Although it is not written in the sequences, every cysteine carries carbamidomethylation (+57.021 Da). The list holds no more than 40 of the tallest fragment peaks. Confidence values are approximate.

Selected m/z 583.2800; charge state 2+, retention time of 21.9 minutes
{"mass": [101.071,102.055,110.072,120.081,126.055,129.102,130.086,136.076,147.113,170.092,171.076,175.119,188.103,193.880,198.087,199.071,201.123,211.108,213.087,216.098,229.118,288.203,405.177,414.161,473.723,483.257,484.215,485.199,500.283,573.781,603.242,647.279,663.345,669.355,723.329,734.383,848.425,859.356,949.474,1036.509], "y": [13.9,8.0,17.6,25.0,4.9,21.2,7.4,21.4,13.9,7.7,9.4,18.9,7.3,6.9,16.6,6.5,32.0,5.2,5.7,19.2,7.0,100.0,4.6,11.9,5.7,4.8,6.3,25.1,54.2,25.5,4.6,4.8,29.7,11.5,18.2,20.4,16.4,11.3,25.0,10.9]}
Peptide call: QSTNAYPDLR picked at isotope +1 - 0.90
PTMs: none
Bonds covered: 8 of 9
Residues whose order the peaks leave open: P7-D8
What each peak is:
y1	175.12
y2	288.20
y4	500.28
y5	663.35
y6	734.38
y7	848.43
y8	949.47
y9	1036.51
b2	216.10
y4-17	483.26
b2-18	198.09
b2-17	199.07
b4-17	414.16
b5-18	484.22
b5-17	485.20
b6-18	647.28
b8-18	859.36
a1	101.07
a2	188.10
precursor-18^2+	573.78
int DL-28	201.12
int PD	213.09
int DL	229.12
imm Y	136.08

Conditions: The sample material stems from Homo sapiens. Sample conditions: material: blood plasma; clinical group: obesity; extract: undepleted plasma digest. The proteins underwent trypsin digestion. Fragmentation by HCD.